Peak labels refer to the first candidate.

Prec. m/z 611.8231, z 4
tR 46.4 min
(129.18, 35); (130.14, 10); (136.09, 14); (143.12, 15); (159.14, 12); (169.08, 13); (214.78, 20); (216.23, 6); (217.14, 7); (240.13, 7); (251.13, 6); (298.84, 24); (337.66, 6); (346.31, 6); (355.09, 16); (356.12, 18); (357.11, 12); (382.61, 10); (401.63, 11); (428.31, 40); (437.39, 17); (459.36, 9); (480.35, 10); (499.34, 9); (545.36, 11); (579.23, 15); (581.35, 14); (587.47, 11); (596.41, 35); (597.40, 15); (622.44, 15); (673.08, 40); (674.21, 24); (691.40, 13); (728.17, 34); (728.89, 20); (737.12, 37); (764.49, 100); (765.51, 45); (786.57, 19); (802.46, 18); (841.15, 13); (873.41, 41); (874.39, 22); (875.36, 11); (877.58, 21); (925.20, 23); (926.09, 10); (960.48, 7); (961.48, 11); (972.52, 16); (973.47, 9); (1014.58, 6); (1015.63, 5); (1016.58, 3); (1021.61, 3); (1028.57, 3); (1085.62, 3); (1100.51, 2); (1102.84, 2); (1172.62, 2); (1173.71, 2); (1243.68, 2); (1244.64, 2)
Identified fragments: 214.78 = y4 2+, 216.23 = b2, 298.84 = y6 2+, 337.66 = b6 2+, 428.31 = y4, 437.39 = b8 2+, 499.34 = y5, 545.36 = b5, 596.41 = y6, 597.40 = y6 isotope, 622.44 = y13 2+, 673.08 = y14 2+, 728.17 = y15-H2O 2+, 737.12 = y15 2+, 764.49 = y8, 765.51 = y8 isotope, 786.57 = y16 2+, 802.46 = b7, 841.15 = b16 2+, 873.41 = b8, 874.39 = b8 isotope, 877.58 = y9, 925.20 = b18 2+, 972.52 = b9, 1014.58 = y10, 1085.62 = y11, 1100.51 = b10, 1172.62 = y12, 1243.68 = y13, 1244.64 = y13 isotope
Peptide candidates:
- KSPTMEQAVQTASAHLPAPAPVGR: 99%
Theoretical neutral mass: 2443.2642 Da
Mass error: -0.4 ppm
Matched intensity: 63%
Backbone bonds with an ion: 16 of 23
Source protein: Protein LSM14 homolog A (Lsm14a, Q8K2F8)
Residues: 191-214
Species: Mus musculus
Order not fixed by the main ion series: K1-S2, P3-M5, P17-A18, P21-R24

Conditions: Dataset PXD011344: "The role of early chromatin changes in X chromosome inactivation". Sample origin: Mus musculus. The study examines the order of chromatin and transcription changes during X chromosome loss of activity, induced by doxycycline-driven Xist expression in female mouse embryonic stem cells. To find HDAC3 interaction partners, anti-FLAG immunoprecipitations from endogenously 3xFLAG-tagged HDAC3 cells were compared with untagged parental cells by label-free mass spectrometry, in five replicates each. Recorded for this sample: strain: TX1072 female embryonic stem cell line or derived clone; material: embryonic stem cell nuclear extract; extract: anti-FLAG immunoprecipitation, on-bead digest. Digestion was done with trypsin. MS instrument: Orbitrap Fusion | fragmentation: HCD. MS2 resolution: low (0.5 m/z tolerance).